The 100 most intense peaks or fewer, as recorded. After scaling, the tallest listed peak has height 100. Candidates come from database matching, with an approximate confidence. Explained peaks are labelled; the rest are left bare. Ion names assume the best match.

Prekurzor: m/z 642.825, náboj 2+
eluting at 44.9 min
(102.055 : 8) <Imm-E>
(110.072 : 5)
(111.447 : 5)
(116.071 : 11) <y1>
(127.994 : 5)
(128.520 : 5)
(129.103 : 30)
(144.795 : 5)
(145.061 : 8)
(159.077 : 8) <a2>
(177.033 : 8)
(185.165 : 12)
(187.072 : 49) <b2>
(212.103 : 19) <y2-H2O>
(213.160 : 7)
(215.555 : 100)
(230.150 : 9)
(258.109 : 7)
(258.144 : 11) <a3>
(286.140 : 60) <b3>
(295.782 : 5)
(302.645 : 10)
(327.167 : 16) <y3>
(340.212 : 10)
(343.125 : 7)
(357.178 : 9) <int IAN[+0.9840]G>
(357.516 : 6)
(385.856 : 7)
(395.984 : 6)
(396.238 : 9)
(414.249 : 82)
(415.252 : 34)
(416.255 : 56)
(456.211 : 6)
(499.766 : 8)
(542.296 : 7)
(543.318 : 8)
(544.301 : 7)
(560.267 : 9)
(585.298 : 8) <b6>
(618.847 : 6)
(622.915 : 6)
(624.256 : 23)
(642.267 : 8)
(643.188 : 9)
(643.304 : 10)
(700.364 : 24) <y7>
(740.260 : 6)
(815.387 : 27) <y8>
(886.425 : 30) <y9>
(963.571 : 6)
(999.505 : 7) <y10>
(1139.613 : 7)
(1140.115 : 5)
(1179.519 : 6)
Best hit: GEVIAN[+0.9840]GSTKPNP, probability 0.99
Bond coverage: 7 of 12; Stretches of unproven order: G1-E2, G7-K10, P11-N12

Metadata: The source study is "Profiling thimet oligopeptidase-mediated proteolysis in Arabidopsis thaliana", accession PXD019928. The material is from Arabidopsis thaliana. Recorded for this sample: strain: Col-0; material: leaf (rosette); genotype: wild type; time: 6 weeks; extract: TCA/acetone extract, SCX peptide enrichment. Proteins were proteolysed with trypsin. Recorded on Q Exactive HF-X.